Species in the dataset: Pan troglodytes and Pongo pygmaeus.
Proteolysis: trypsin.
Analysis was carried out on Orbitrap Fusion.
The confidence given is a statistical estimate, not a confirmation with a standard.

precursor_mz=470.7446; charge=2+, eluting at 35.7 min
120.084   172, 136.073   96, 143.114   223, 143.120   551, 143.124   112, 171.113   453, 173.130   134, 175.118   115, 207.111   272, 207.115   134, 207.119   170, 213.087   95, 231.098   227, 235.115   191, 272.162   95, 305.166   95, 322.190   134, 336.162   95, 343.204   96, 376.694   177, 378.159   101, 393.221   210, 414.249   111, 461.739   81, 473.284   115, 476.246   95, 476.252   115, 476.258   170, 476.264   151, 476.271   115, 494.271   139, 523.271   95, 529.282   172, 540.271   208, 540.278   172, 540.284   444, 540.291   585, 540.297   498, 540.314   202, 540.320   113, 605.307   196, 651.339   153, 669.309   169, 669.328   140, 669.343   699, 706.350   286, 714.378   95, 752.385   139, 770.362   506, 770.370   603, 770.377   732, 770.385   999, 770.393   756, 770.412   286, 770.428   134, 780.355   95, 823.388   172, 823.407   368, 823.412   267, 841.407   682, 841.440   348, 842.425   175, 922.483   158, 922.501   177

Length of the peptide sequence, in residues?
A total of 8 residues.

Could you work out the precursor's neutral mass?
In daltons, 939.475, from (m/z − 1.00728) × 2.

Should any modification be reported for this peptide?
No, none.

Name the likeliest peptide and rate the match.
VATEFAFR
Certainty: 90%

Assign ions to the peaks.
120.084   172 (n/a), 136.073   96 (n/a), 143.114   223 (n/a), 143.120   551 (a2), 143.124   112 (n/a), 171.113   453 (b2), 173.130   134 (n/a), 175.118   115 (y1), 207.111   272 (n/a), 207.115   134 (n/a), 207.119   170 (n/a), 213.087   95 (n/a), 231.098   227 (n/a), 235.115   191 (n/a), 272.162   95 (b3), 305.166   95 (y2-NH3), 322.190   134 (y2), 336.162   95 (n/a), 343.204   96 (n/a), 376.694   177 (y6-H2O²⁺), 378.159   101 (n/a), 393.221   210 (y3), 414.249   111 (n/a), 461.739   81 (precursor-H2O²⁺), 473.284   115 (n/a), 476.246   95 (n/a), 476.252   115 (n/a), 476.258   170 (n/a), 476.264   151 (n/a), 476.271   115 (n/a), 494.271   139 (n/a), 523.271   95 (y4-NH3), 529.282   172 (n/a), 540.271   208 (n/a), 540.278   172 (n/a), 540.284   444 (n/a), 540.291   585 (y4), 540.297   498 (n/a), 540.314   202 (n/a), 540.320   113 (n/a), 605.307   196 (n/a), 651.339   153 (n/a), 669.309   169 (n/a), 669.328   140 (n/a), 669.343   699 (y5), 706.350   286 (n/a), 714.378   95 (n/a), 752.385   139 (y6-H2O), 770.362   506 (n/a), 770.370   603 (n/a), 770.377   732 (n/a), 770.385   999 (y6), 770.393   756 (n/a), 770.412   286 (n/a), 770.428   134 (n/a), 780.355   95 (n/a), 823.388   172 (n/a), 823.407   368 (n/a), 823.412   267 (y7-H2O), 841.407   682 (y7), 841.440   348 (n/a), 842.425   175 (n/a), 922.483   158 (n/a), 922.501   177 (n/a)

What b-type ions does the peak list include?
b2 and b3.